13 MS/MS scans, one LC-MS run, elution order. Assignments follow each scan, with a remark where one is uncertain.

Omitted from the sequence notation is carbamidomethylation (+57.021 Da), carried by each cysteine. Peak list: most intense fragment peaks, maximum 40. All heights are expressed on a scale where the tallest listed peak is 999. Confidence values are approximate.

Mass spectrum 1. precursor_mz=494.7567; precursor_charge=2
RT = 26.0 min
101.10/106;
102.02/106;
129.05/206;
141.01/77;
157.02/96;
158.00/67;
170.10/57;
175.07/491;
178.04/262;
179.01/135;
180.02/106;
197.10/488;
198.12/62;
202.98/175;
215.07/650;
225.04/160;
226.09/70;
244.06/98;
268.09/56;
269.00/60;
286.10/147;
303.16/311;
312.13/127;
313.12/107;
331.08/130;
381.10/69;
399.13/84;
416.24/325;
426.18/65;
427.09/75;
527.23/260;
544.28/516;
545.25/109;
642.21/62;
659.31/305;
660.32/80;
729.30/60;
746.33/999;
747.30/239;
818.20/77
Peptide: no confident match

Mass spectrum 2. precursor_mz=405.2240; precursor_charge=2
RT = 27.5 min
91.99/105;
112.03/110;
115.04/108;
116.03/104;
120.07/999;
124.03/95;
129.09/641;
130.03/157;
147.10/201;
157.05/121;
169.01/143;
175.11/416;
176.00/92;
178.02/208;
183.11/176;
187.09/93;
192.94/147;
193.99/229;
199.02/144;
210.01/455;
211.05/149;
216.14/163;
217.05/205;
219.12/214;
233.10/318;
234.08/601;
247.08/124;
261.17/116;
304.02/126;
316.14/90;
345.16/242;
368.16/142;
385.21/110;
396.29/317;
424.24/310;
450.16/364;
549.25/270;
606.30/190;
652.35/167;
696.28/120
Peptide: IFVSESK
ID confidence: 0.45
Next best: LFVSESK (prob. 0.45)
Mass alone cannot separate the I and L versions.
Interpreted peaks (top candidate):
  120.07 F immonium
  129.09 y_1-H2O+
  147.10 y_1+
  216.14 y_2-H2O+
  233.10 a_2+
  234.08 y_2+
  261.17 b_2+
  345.16 y_3-H2O+
  396.29 prec-H2O++
  450.16 y_4+
  549.25 y_5+
  696.28 y_6+

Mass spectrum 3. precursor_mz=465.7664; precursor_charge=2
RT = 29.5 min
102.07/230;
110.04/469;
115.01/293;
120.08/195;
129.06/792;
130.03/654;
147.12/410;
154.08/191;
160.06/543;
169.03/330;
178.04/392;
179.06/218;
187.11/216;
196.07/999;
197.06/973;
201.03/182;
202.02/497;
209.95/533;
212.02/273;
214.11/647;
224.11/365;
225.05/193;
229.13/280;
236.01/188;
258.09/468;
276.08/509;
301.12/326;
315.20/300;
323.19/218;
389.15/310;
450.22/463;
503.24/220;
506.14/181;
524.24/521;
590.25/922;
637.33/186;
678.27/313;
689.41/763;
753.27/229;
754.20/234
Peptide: QIVSNLEK
ID confidence: 0.50
Next best: QLVSNLEK (prob. 0.50)
Mass alone cannot separate the I and L versions.
Interpreted peaks (top candidate):
  129.06 y_1-H2O+
  147.12 y_1+
  214.11 a_2+
  224.11 b_2-H2O+
  276.08 y_2+
  323.19 b_3-H2O+
  389.15 y_3+
  503.24 y_4+
  524.24 b_5-H2O+
  590.25 y_5+
  637.33 b_6-H2O+
  689.41 y_6+

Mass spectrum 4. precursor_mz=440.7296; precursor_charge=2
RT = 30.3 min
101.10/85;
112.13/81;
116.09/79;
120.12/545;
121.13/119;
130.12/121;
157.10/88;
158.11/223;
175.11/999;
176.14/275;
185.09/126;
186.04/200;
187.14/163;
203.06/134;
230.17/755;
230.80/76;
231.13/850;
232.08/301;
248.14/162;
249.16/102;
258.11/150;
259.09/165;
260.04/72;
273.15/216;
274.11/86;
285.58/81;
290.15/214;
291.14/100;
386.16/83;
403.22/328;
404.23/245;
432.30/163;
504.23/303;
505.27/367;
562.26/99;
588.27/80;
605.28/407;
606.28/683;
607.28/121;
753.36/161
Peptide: unknown

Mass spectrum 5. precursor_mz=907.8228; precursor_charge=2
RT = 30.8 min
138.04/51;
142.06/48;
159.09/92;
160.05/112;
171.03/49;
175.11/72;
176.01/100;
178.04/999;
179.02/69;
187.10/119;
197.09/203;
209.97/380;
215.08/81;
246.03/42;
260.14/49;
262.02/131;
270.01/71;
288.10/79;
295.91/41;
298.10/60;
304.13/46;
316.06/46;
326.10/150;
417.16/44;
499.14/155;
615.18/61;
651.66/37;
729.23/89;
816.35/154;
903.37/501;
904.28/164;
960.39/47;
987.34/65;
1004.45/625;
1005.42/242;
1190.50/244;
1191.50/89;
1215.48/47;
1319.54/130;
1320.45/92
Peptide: no peptide assigned

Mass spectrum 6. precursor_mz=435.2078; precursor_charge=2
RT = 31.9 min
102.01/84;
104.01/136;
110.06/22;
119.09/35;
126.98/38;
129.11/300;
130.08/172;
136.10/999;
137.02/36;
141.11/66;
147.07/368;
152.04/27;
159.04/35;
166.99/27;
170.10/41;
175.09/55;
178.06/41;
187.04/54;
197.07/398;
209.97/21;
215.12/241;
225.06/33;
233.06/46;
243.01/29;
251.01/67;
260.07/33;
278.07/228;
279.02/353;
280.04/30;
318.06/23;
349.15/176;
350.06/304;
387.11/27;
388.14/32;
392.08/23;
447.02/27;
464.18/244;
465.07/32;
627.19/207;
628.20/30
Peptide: ELYDAMK
ID confidence: 0.90
Interpreted peaks:
  102.01 a_1+
  104.01 M immonium
  129.11 y_1-H2O+
  136.10 Y immonium
  147.07 y_1+
  215.12 a_2+
  225.06 b_2-H2O+
  243.01 b_2+
  260.07 y_2-H2O+
  278.07 y_2+
  349.15 y_3+
  388.14 b_3-H2O+
  464.18 y_4+
  465.07 y_4+ 13C
  627.19 y_5+
  628.20 y_5+ 13C

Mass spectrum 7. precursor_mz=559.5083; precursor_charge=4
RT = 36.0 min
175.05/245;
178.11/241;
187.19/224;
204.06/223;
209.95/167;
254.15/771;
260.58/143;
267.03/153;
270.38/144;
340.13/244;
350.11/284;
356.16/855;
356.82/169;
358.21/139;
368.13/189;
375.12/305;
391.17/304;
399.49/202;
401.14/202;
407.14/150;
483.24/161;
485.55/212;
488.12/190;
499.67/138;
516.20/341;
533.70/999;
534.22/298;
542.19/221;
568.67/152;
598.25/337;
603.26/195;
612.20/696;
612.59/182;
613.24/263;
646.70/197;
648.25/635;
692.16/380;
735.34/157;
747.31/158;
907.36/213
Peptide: none found

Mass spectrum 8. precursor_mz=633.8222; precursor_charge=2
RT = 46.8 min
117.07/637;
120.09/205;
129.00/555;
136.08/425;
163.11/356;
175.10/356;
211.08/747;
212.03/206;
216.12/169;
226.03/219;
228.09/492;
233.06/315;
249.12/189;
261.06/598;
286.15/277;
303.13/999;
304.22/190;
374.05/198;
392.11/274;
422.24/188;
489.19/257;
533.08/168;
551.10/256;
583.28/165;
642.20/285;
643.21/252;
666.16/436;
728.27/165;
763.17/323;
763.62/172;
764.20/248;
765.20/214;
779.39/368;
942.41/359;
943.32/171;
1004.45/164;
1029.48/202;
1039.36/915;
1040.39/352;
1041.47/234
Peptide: VQPYLDEFQK
ID confidence: 0.98
Interpreted peaks:
  120.09 F immonium
  129.00 y_1-H2O+
  136.08 Y immonium
  211.08 b_2-NH3+
  228.09 b_2+
  422.24 y_3+
  533.08 y_4-H2O+
  551.10 y_4+
  583.28 b_5-H2O+
  666.16 y_5+
  779.39 y_6+
  942.41 y_7+
  943.32 y_7+ 13C
  1039.36 y_8+
  1040.39 y_8+ 13C

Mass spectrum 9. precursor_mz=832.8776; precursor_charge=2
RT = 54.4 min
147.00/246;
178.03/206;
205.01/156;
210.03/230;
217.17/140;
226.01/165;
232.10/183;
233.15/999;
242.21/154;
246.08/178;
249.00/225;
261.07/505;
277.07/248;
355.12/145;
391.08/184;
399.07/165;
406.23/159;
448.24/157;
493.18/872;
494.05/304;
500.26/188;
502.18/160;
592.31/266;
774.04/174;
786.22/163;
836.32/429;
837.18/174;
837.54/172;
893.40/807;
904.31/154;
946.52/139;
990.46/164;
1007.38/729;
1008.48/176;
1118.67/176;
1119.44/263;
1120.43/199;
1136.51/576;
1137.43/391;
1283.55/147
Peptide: unidentified

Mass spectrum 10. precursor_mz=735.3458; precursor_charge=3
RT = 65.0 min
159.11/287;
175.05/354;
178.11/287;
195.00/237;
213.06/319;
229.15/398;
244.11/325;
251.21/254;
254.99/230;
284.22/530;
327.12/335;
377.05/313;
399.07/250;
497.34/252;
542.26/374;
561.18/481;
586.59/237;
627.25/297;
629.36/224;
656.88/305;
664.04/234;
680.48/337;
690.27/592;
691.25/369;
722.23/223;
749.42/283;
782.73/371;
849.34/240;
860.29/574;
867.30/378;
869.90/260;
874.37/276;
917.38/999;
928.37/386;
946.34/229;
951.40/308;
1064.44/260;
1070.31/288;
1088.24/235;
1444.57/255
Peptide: no confident match

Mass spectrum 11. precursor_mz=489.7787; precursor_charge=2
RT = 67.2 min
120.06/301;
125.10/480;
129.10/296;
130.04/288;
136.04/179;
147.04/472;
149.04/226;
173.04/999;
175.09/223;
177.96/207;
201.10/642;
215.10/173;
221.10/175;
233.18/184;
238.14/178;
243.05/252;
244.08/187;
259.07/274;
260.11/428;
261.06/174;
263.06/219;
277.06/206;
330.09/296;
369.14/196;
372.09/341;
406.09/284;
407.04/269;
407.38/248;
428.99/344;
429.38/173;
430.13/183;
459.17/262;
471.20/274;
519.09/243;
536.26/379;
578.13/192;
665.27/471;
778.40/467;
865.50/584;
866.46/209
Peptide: LSLEEFIK
ID confidence: 0.99
Interpreted peaks:
  120.06 F immonium
  129.10 y_1-H2O+
  147.04 y_1+
  173.04 a_2+
  201.10 b_2+
  243.05 y_2-NH3+
  260.11 y_2+
  536.26 y_4+
  665.27 y_5+
  778.40 y_6+
  865.50 y_7+
  866.46 y_7+ 13C

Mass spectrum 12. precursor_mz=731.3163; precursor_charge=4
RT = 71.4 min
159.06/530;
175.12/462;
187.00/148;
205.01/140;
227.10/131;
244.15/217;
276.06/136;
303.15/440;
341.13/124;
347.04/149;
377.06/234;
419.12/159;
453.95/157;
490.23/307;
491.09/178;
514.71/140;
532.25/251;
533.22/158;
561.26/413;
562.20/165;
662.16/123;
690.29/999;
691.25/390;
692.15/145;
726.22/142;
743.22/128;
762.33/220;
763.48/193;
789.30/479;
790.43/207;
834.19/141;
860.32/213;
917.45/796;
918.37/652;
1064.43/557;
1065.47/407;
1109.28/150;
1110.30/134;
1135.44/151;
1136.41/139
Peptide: no reliable match

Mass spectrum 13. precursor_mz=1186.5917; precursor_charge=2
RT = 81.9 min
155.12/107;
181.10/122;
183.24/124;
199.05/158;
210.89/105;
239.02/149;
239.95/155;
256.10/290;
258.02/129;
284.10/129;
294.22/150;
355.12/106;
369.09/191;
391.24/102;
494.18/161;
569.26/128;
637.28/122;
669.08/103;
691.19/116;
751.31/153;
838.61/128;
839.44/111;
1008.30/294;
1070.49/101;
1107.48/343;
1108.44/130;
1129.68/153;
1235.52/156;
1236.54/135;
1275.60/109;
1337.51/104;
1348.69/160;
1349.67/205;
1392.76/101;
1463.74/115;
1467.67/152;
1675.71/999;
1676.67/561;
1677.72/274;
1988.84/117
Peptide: no confident match

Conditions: The peptides result from digestion with trypsin. The technique used to fragment the peptides was HCD. Fragment masses are of low resolution, good to about 0.5 m/z.